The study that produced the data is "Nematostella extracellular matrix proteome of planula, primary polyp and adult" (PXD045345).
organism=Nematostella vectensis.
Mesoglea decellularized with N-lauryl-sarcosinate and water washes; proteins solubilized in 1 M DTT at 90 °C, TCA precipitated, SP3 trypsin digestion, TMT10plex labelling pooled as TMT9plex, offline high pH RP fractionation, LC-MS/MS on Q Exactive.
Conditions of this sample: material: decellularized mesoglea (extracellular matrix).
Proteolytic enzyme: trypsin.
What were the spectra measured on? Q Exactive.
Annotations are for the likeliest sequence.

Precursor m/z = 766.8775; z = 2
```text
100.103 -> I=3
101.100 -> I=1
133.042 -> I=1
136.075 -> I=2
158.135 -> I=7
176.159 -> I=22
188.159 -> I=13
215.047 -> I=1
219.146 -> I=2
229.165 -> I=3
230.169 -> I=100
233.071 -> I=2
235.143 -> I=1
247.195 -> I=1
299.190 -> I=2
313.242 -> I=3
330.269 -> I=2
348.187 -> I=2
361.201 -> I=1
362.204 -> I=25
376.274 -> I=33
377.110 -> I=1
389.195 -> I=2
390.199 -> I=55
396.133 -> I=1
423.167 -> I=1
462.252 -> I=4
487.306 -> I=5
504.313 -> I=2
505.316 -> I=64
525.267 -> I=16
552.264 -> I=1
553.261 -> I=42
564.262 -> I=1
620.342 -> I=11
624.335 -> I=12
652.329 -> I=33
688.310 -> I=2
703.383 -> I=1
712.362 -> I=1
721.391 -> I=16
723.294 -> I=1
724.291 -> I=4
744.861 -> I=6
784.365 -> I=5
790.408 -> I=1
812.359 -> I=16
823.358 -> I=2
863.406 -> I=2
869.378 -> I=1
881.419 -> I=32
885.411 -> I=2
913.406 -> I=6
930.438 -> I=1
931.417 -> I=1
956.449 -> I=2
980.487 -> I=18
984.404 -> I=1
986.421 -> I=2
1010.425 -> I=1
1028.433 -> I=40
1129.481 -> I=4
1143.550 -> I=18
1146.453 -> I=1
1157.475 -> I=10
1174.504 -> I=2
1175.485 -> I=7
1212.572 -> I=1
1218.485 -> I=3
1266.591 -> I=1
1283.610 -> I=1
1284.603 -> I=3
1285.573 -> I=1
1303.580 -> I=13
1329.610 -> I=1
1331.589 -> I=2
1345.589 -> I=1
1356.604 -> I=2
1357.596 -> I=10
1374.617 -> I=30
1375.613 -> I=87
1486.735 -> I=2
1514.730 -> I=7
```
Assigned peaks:
- y1, 376.274
- y2, 505.316
- y3, 620.342
- y4, 721.391
- y4^2+, 361.201
- y5, 881.419
- y6, 980.487
- y7, 1143.550
- b1, 390.199
- b2, 553.261
- b3, 652.329
- b4, 812.359
- b5, 913.406
- b6, 1028.433
- b7, 1157.475
- y2-H2O, 487.306
- y4-H2O, 703.383
- y5-H2O, 863.406
- b6-H2O, 1010.425
- a1, 362.204
- a2, 525.267
- a3, 624.335
- a4, 784.365
- a5, 885.411
- a7, 1129.481
- internal C[Carbamidomethyl]TD, 377.110
- internal YVC[Carbamidomethyl], 423.167
- imm(C(cam)), 133.042
- imm(Y), 136.075
- tag ion, 230.169
Candidates:
  [TMT6plex]-C[Carbamidomethyl]YVC[Carbamidomethyl]TDEK[TMT6plex] (confident)
Mods: a TMT 6/10/11-plex tag on the N-terminus, carbamidomethylation on C1, carbamidomethylation on C4 and a TMT 6/10/11-plex tag on K8
Formula: C59[13C]8H107N13[15N]2O21S2
Mass error: -0.8 ppm
Bond coverage: 7 of 7
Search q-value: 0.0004
Protein match: Uncharacterized protein (NEMVEDRAFT_v1g200173, A7RPI9)
Location: 55-62
Taxon: Nematostella vectensis
Measured neutral mass: 1531.740 Da